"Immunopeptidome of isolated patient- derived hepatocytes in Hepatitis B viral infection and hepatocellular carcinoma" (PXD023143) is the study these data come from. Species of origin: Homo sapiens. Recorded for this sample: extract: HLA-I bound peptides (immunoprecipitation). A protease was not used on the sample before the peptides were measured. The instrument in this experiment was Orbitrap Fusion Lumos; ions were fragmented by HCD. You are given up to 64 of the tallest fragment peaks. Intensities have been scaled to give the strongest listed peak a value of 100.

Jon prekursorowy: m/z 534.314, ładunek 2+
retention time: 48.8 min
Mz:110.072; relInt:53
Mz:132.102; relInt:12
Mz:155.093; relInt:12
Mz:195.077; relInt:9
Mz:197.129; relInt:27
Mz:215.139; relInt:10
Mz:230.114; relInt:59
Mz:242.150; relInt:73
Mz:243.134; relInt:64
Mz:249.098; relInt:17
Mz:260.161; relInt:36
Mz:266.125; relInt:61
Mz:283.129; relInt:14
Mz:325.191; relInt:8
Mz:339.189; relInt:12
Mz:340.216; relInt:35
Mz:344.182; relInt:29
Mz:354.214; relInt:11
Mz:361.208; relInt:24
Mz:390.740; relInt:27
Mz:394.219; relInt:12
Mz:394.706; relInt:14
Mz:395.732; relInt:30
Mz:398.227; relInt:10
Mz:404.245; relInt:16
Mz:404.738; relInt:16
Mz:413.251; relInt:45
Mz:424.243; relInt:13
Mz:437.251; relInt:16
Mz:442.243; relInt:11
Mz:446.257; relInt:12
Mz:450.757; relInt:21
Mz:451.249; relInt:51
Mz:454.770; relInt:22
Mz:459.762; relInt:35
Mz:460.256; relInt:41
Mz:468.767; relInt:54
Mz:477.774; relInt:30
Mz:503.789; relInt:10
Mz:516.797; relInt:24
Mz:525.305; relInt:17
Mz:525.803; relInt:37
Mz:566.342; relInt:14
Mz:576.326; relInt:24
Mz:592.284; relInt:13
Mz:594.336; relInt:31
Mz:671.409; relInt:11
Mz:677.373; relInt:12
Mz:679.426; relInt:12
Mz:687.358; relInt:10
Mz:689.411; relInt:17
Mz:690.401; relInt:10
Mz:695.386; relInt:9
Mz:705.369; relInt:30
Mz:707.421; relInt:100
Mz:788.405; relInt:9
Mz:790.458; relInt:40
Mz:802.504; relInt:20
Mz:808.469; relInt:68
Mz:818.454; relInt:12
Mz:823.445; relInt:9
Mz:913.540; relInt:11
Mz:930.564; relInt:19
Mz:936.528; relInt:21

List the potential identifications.
  HQKSILTQI (prob. 0.99)

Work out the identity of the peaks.
* 110.072 = imm(H)
* 132.102 = y1+
* 197.129 = int LT-H2O
* 215.139 = int LT
* 230.114 = int TQ
* 242.150 = y2-H2O+
* 243.134 = y2-NH3+
* 249.098 = b2-NH3+
* 260.161 = y2+
* 266.125 = b2+
* 344.182 = y3-NH3+
* 354.214 = b6++
* 361.208 = y3+
* 394.219 = b3+
* 395.732 = b7-H2O++
* 404.738 = b7++
* 459.762 = b8-H2O++
* 460.256 = b8-NH3++
* 468.767 = b8++
* 525.305 = prec-H2O++
* 525.803 = prec-NH3++
* 566.342 = a5+
* 576.326 = b5-H2O+
* 594.336 = b5+
* 679.426 = a6+
* 689.411 = b6-H2O+
* 690.401 = b6-NH3+
* 707.421 = b6+
* 790.458 = b7-H2O+
* 802.504 = y7+
* 808.469 = b7+
* 913.540 = y8-NH3+
* 930.564 = y8+
* 936.528 = b8+

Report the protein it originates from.
Kinase D-interacting substrate of 220 kDa (KIDINS220, Q9ULH0), residues 414 to 422.

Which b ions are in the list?
b2, b3, b5, b6, b7 and b8.

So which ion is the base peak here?
The ion b6+ gives the peak at m/z 707.421; it corresponds to the first 6 residues (HQKSIL), charge 1+.

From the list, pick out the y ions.
y1, y2, y3, y7 and y8.